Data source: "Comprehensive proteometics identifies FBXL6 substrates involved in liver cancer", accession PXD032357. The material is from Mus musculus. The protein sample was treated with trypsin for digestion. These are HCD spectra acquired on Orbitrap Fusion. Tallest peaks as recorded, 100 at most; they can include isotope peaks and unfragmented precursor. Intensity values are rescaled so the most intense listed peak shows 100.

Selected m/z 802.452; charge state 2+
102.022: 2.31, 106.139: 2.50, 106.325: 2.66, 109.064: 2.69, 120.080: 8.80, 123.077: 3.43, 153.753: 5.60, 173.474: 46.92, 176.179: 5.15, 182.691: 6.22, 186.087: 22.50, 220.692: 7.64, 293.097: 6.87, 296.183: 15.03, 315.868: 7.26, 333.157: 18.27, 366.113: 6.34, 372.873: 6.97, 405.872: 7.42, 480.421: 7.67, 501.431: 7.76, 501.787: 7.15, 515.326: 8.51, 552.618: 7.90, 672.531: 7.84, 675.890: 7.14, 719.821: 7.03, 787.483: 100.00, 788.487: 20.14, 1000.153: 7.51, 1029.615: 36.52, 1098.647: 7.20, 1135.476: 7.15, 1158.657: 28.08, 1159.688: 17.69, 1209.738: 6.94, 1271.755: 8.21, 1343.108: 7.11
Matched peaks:
- 787.483: y7
- 1029.615: y8 +K[GG]
- 1158.657: y9 +E
- 1271.755: y10 +L
- 186.087: b2 +AN
- 333.157: b3 +F
- 120.080: imm F
- 788.487: y7 iso1
Top candidate: ANFLEK[GG]PVLGFVR, probability 0.90
Mods: a diglycine remnant of ubiquitin on K6; Theoretical neutral mass: 1602.8882 Da; Share of listed intensity explained: 49%; Cleavages seen: 5 of 12; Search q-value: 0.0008; Residues whose order the peaks leave open: A1-N2, P7-R13